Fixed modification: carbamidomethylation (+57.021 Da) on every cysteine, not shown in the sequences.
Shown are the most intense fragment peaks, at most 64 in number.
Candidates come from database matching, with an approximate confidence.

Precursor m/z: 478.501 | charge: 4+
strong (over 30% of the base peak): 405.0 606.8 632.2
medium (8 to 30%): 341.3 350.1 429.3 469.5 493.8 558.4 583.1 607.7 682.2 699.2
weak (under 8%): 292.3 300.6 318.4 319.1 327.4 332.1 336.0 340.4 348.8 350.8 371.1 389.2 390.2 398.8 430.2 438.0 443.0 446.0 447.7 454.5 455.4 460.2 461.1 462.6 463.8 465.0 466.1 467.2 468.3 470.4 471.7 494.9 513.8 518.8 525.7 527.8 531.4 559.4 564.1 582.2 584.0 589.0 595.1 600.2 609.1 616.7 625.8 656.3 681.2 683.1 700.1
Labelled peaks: 319.1 is y_3+ +ATK; 531.4 is y_5+ +PD; 429.3 is y_8++ +GRL; 493.8 is y_9++ +E; 558.4 is y_10++ +E; 606.8 is y_11++ +P; 405.0 is y_11+++; 699.2 is b_6+; 350.1 is b_6++; 700.1 is b_6+ iso1
Best hit: QDKIDVPEEGRLPDATK
Posterior probability: 99%
Modifications: none; Molecular formula: C81H135N23O30; From protein: L-ascorbate peroxidase (KP509_19G017000, A0A8T2SJ31); Position in protein: 120-136; Protein's organism: Ceratopteris richardii

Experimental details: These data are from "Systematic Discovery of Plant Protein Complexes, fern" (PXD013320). This one is from Ceratopteris richardii. Sample details: run type: fraction series; material: frond extract; extract: native extract, size exclusion chromatography. Digestion protease: trypsin. Run on Orbitrap Fusion. The fragment scans are low resolution (about ±0.5 m/z).